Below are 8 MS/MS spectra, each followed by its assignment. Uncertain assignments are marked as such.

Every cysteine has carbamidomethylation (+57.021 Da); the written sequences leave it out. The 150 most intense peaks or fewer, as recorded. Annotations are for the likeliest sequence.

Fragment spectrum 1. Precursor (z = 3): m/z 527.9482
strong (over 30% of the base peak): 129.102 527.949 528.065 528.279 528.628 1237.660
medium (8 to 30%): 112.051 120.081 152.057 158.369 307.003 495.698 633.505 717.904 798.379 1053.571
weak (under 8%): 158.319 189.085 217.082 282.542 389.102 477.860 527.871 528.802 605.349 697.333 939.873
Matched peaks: 697.333 = y5; 798.379 = y6; 1237.660 = y10; 217.082 = b2; 189.085 = a2; 527.949 = precursor(3+)
Top candidate: SEKPLTKTDYLMR, 90%
Source protein: Hemolysin expression-modulating protein Hha (hha, P0ACE5) | Position in protein: 2-14

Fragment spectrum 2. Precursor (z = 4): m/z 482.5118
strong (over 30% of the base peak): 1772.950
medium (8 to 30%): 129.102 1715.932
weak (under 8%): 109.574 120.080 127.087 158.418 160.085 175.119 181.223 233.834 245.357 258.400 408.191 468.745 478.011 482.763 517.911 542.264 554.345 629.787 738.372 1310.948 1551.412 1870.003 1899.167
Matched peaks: 175.119 = y1; 1715.932 = y16; 1772.950 = y17; 1870.003 = y18; 127.087 = a2; 478.011 = precursor-H2O(4+); 120.080 = immonium F
Top candidate: GPGPGRESTIRALNAAGFR, 60%

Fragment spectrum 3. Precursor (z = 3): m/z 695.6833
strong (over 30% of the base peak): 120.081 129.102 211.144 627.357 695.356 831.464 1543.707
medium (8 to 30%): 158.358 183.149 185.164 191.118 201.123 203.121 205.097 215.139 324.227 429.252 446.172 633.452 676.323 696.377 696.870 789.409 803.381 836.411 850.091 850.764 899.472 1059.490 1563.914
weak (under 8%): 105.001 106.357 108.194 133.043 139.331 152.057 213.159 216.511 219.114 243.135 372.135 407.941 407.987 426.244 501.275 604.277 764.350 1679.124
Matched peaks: 627.357 = y5; 899.472 = y8; 1059.490 = y9; 1543.707 = y13; 219.114 = b2; 429.252 = b4; 191.118 = a2; 324.227 = int(PII); 372.135 = int(PCN); 695.356 = int(PIIPCN); 120.081 = immonium F; 133.043 = immonium C(cam)
Top candidate: AFPIIPCNLCGSQPNLQR, 90%
Source protein: tRNA-cytidine(32) 2-sulfurtransferase (ttcA, Q8X8Q5) | Position in protein: 204-221

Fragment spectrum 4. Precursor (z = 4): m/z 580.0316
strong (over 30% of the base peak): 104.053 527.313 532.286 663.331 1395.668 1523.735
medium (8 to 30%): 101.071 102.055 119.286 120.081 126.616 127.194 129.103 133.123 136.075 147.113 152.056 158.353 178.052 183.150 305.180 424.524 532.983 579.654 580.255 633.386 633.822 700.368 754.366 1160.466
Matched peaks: 147.113 = y1; 305.180 = y3; 633.822 = y11(2+); 1395.668 = y12; 1523.735 = y13; 532.286 = b4; 663.331 = b5; 129.103 = y1-H2O; 101.071 = immonium Q; 102.055 = immonium E; 104.053 = immonium M; 120.081 = immonium F
Top candidate: RLDFMMQEFNRESNTLASK, 90%
Source protein: Endoribonuclease YicC (yicC, P23839) | Position in protein: 241-259

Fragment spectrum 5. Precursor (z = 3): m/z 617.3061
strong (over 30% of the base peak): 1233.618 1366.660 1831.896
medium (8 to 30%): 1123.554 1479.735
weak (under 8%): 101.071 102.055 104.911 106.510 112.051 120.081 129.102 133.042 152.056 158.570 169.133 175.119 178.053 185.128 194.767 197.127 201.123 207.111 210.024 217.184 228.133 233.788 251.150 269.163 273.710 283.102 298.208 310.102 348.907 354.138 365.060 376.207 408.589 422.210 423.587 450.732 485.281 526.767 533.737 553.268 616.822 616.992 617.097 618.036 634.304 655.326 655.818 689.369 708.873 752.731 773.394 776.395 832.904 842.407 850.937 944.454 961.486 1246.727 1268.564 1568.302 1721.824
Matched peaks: 175.119 = y1; 526.767 = y11(2+); 1123.554 = y12; 655.326 = y13(2+); 1366.660 = y14; 1479.735 = y15; 832.904 = y17(2+); 1721.824 = y18; 553.268 = y12-H2O(2+); 283.102 = b3-NH3; 354.138 = b4-NH3; 101.071 = a1; 120.081 = immonium F
Top candidate: QGNALGWATAGGSGFRGSR, 90%
Source protein: Small ribosomal subunit protein uS11 (rpsK, P0A7S1) | Position in protein: 38-56

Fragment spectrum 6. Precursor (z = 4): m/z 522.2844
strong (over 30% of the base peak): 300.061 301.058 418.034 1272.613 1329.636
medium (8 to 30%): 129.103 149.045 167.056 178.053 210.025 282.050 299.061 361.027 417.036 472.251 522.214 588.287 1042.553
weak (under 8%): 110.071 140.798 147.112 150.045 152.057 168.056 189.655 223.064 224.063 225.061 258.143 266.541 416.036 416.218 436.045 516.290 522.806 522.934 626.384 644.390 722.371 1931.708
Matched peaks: 147.112 = y1; 588.287 = y10(2+); 1272.613 = y11; 1329.636 = y12; 644.390 = b6; 129.103 = y1-H2O; 258.143 = y2-H2O; 626.384 = b6-H2O
Top candidate: TKIVTTLGPATDRDNNLEK, 90%
Source protein: Pyruvate kinase II (pykA, P21599) | Position in protein: 8-26

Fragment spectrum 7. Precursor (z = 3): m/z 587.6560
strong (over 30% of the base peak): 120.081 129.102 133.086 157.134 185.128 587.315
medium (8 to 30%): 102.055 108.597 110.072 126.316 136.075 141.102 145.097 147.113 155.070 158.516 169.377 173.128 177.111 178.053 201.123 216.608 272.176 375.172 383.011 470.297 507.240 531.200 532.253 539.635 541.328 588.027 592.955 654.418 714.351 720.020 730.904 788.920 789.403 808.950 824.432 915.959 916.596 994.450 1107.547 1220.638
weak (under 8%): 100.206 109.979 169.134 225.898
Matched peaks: 147.113 = y1; 507.240 = y5; 994.450 = y9; 788.920 = y14(2+); 824.432 = y15(2+); 185.128 = b2; 654.418 = b6; 129.102 = y1-H2O; 216.608 = y4-H2O(2+); 157.134 = a2; 470.297 = int(LDKI); 102.055 = immonium E
Top candidate: IALDKIIVQEMGESSK, 90%
Source protein: Uncharacterized protein YggN (yggN, P0ADT1) | Position in protein: 100-115

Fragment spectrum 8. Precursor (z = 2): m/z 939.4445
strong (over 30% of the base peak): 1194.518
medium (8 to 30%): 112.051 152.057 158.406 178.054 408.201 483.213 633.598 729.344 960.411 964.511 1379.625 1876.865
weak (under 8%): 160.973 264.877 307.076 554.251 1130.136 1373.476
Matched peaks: 729.344 = y6; 960.411 = y8; 554.251 = y9(2+); 1194.518 = y10; 483.213 = b6-NH3
Top candidate: AGNSGLAISFCAPEEAQR, 60%

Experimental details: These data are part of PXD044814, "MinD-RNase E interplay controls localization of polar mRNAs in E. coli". The material is from Escherichia coli. Digestion protease: trypsin. The instrument was Q Exactive Plus. The software merged each recognised isotope cluster into one peak at charge 1.